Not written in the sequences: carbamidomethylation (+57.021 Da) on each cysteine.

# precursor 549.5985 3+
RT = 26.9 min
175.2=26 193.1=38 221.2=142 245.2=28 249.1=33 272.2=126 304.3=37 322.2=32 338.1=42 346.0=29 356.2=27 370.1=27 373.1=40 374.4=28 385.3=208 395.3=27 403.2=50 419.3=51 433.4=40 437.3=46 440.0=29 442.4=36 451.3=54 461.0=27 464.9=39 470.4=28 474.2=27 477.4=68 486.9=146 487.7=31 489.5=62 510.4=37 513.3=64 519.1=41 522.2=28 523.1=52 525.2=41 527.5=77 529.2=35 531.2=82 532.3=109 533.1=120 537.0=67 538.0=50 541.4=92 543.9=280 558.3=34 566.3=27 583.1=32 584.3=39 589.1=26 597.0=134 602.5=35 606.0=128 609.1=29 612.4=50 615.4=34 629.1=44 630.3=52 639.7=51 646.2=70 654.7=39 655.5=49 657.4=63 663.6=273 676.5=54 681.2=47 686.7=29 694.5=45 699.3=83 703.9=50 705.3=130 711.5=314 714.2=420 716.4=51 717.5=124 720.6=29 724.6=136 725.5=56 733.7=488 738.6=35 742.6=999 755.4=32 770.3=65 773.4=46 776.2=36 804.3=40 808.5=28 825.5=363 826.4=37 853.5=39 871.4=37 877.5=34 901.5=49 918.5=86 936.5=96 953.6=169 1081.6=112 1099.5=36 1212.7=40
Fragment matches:
- 175.2: y1
- 221.2: b2
- 272.2: y2
- 322.2: b3
- 385.3: y3
- 437.3: b4
- 477.4: y7^2
- 533.1: y8-NH3^2
- 541.4: y8^2 or b9-H2O^2
- 543.9: precursor-H2O^3
- 566.3: b5
- 597.0: y9-H2O^2
- 606.0: y9^2
- 663.6: y10^2
- 711.5: y5
- 714.2: y11^2
- 733.7: y12-H2O^2
- 742.6: y12^2
- 825.5: y6
- 826.4: y6 iso1
- 918.5: b8-H2O
- 936.5: b8
- 953.6: y7
- 1081.6: y8
- 1099.5: b9
Best candidate: YGTDEQKNYYLPR [confident]
Molecular formula: C74H107N19O24
Calculated monoisotopic mass: 1645.7736 Da
Precursor mass error: +0.0 ppm
Share of listed intensity explained: 57%
Backbone bonds with an ion: 12 of 12
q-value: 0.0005
Measured neutral mass: 1645.774 Da
Stretches of unproven order: none

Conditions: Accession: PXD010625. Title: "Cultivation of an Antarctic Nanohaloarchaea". The sample: run type: fraction series; organism: Candidatus Nanohaloarchaeum antarcticus with Halorubrum lacusprofundi (enrichment co-culture); material: cells (whole cell protein extract); extract: SDS-PAGE gel slice, in-gel trypsin digest; fraction: gel slice 175-315 kDa. Protease for the digest: trypsin. The instrument was Orbitrap Fusion Lumos. Fragments were measured at unit resolution, so match them within 0.5 m/z.